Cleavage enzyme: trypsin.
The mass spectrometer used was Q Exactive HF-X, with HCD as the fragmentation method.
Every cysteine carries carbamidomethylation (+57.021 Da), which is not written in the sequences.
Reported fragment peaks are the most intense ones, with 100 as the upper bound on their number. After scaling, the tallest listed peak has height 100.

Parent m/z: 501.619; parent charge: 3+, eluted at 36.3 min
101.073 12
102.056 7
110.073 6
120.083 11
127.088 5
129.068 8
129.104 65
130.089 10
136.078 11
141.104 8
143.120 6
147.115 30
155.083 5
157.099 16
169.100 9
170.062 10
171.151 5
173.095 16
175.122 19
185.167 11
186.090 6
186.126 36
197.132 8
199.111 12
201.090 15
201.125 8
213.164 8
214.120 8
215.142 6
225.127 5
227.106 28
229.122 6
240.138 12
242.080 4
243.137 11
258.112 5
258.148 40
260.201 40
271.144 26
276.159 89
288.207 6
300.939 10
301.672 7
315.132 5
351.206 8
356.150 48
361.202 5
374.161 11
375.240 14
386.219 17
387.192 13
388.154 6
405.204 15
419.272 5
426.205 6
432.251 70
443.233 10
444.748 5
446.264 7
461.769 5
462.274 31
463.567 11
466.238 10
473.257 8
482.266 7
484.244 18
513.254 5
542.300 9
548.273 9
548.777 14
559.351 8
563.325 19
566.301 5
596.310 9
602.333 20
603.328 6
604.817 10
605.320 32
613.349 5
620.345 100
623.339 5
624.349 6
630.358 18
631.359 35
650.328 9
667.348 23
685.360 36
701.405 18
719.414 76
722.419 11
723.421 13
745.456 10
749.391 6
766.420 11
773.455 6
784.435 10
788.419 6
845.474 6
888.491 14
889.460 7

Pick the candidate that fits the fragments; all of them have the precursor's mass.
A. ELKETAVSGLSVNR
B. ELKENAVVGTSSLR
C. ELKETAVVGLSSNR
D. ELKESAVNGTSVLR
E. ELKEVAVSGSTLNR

Best fit: B
Matched b and y ions: 3 for A, 10 for B, 3 for C, 4 for D and 2 for E.

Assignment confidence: confident, 99%
Assignments: 175.122 (y1); 288.207 (y2); 375.240 (y3); 462.274 (y4); 563.325 (y5); 620.345 (y6); 719.414 (y7); 243.137 (b2); 685.360 (b6); 784.435 (b7); 602.333 (y6-18); 301.672 (y6-18^2); 701.405 (y7-18); 351.206 (y7-18^2); 225.127 (b2-18); 482.266 (b4-18); 596.310 (b5-18); 667.348 (b6-18); 766.420 (b7-18); 102.056 (a1); 215.142 (a2); 240.138 (VGT-18 internal); 258.148 (VGT internal); 315.132 (ENA internal); 443.233 (KENA internal)